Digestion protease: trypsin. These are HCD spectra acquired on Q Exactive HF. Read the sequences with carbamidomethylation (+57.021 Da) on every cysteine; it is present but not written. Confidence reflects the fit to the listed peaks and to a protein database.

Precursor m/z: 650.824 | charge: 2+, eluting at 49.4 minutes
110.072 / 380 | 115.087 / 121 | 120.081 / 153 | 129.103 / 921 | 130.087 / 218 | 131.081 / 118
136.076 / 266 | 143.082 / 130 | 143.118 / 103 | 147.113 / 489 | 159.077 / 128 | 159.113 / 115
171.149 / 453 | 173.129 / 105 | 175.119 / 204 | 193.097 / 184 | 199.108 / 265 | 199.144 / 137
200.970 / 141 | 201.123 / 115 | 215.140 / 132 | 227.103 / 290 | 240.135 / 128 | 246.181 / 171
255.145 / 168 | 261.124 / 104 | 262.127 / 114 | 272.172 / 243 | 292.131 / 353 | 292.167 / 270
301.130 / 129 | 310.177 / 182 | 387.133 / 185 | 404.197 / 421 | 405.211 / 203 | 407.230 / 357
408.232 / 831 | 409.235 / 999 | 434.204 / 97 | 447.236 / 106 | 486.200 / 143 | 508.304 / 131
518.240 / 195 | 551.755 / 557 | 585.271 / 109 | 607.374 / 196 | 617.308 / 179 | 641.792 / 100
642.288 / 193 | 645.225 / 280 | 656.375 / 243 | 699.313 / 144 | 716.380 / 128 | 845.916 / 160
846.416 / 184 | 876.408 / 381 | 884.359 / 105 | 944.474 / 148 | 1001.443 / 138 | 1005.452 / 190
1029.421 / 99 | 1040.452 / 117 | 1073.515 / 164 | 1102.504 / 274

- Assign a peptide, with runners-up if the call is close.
  VVPECVVNPCK
Confidence: confident
Not ruled out: none

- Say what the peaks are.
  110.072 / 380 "unknown" | 115.087 / 121 "unknown" | 120.081 / 153 "unknown" | 129.103 / 921 "y1-H2O" | 130.087 / 218 "y1-NH3" | 131.081 / 118 "unknown"
136.076 / 266 "unknown" | 143.082 / 130 "unknown" | 143.118 / 103 "unknown" | 147.113 / 489 "y1" | 159.077 / 128 "unknown" | 159.113 / 115 "unknown"
171.149 / 453 "a2" | 173.129 / 105 "unknown" | 175.119 / 204 "unknown" | 193.097 / 184 "unknown" | 199.108 / 265 "unknown" | 199.144 / 137 "b2"
200.970 / 141 "unknown" | 201.123 / 115 "unknown" | 215.140 / 132 "unknown" | 227.103 / 290 "unknown" | 240.135 / 128 "unknown" | 246.181 / 171 "unknown"
255.145 / 168 "unknown" | 261.124 / 104 "unknown" | 262.127 / 114 "unknown" | 272.172 / 243 "unknown" | 292.131 / 353 "unknown" | 292.167 / 270 "unknown"
301.130 / 129 "unknown" | 310.177 / 182 "unknown" | 387.133 / 185 "int PEC" | 404.197 / 421 "y3" | 405.211 / 203 "unknown" | 407.230 / 357 "b4-H2O"
408.232 / 831 "unknown" | 409.235 / 999 "unknown" | 434.204 / 97 "unknown" | 447.236 / 106 "unknown" | 486.200 / 143 "int VPEC" | 508.304 / 131 "unknown"
518.240 / 195 "y4" | 551.755 / 557 "y9++" | 585.271 / 109 "b5" | 607.374 / 196 "unknown" | 617.308 / 179 "y5" | 641.792 / 100 "unknown"
642.288 / 193 "unknown" | 645.225 / 280 "unknown" | 656.375 / 243 "unknown" | 699.313 / 144 "int PECVVN" | 716.380 / 128 "y6" | 845.916 / 160 "unknown"
846.416 / 184 "unknown" | 876.408 / 381 "y7" | 884.359 / 105 "unknown" | 944.474 / 148 "unknown" | 1001.443 / 138 "unknown" | 1005.452 / 190 "y8"
1029.421 / 99 "unknown" | 1040.452 / 117 "unknown" | 1073.515 / 164 "unknown" | 1102.504 / 274 "y9"